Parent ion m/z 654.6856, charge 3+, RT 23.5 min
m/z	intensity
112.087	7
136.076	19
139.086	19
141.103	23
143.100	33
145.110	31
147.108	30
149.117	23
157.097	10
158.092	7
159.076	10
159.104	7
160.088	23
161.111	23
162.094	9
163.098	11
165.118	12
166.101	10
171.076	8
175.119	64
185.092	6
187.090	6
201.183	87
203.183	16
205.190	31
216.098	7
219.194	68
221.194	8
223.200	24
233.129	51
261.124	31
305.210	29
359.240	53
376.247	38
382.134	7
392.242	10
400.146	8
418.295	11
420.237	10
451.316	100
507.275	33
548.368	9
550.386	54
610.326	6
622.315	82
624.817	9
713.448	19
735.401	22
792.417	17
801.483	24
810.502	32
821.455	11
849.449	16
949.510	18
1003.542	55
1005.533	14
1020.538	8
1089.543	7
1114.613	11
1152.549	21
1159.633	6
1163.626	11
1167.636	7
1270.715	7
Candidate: [+304.2054]-AMDIGGTSDPYVK[+304.2054]
How sure: about even
Not ruled out: [+304.2054]-AMDLGGTSDPYVK[+304.2054] [about even]
Precursor neutral mass: 1961.035 Da
What each peak is for the first candidate: {"y1": 451.316, "y2": 550.386, "y3": 713.448, "y4": 810.502, "b1": 376.247, "b3": 622.315, "b4": 735.401, "b5": 792.417, "b6": 849.449, "b9": 1152.549, "int(GGT)": 216.098, "immonium Y": 136.076, "tag ion": 305.210}

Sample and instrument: Sample origin: Acanthochromis polyacanthus. Experimental condition: material: whole brain; time: juvenile, 5 weeks old; extract: protein, tryptic peptides, SCX fractionated; mixed channels: control and elevated CO2 (short-term, long-term, inter-generational) for sensitive and tolerant parental phenotypes. enzyme=trypsin. Acquisition instrument: Q Exactive HF.